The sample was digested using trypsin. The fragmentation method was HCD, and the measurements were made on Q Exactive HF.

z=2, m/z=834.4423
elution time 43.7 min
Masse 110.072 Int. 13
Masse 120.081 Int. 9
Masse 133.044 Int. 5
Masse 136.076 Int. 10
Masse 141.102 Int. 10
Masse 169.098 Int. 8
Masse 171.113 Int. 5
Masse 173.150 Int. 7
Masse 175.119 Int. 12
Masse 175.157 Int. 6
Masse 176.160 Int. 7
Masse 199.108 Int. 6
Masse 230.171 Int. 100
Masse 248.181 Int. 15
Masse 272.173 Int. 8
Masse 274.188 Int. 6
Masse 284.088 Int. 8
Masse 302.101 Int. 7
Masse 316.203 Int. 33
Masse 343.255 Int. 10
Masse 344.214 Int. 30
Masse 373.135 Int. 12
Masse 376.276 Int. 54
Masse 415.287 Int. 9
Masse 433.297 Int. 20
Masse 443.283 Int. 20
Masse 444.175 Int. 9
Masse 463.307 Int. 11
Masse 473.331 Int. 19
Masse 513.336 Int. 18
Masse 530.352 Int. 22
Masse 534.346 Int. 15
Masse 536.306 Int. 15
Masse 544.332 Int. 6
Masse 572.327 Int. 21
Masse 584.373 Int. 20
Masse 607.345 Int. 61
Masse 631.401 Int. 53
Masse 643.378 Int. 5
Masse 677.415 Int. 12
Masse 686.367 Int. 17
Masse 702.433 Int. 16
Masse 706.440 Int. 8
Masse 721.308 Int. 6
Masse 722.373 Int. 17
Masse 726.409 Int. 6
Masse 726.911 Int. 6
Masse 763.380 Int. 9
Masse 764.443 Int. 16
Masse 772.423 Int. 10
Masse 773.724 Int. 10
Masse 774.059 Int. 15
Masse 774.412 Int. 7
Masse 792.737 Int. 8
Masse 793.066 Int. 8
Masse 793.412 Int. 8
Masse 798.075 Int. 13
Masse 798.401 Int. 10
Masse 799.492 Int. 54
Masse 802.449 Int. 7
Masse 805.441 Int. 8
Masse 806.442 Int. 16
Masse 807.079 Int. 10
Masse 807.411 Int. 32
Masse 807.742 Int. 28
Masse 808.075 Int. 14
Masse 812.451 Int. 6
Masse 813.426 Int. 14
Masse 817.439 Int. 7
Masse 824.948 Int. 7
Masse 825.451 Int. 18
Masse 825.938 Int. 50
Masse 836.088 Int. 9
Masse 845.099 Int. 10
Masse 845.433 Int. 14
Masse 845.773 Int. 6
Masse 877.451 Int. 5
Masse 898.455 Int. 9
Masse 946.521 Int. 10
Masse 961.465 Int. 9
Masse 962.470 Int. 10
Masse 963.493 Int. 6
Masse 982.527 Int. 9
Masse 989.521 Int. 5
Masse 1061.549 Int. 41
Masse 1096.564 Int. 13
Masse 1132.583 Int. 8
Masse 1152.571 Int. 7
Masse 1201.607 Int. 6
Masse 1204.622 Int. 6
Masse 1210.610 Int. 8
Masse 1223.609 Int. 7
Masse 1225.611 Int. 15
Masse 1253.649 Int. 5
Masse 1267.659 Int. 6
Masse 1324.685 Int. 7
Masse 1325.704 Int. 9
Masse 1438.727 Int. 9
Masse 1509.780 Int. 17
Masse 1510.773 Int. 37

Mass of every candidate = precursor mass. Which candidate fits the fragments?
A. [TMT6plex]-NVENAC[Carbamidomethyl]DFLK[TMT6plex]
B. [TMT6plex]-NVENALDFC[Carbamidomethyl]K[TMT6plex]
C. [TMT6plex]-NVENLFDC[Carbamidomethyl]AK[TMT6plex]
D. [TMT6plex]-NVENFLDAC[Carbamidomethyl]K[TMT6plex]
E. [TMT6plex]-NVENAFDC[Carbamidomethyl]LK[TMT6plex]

Pick D, [TMT6plex]-NVENFLDAC[Carbamidomethyl]K[TMT6plex].

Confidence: probable
Peak annotations: 120.081 (imm(F)), 133.044 (imm(C(cam))), 230.171 (intact tag), 344.214 (b1), 376.276 (y1), 415.287 (a2), 443.283 (b2), 536.306 (y2), 544.332 (a3), 572.327 (b3), 607.345 (y3), 686.367 (b4), 722.373 (y4), 817.439 (y5-H2O), 825.938 (parent-NH3^2+), 946.521 (b6), 982.527 (y6), 1061.549 (b7), 1096.564 (y7), 1132.583 (b8), 1225.611 (y8), 1324.685 (y9)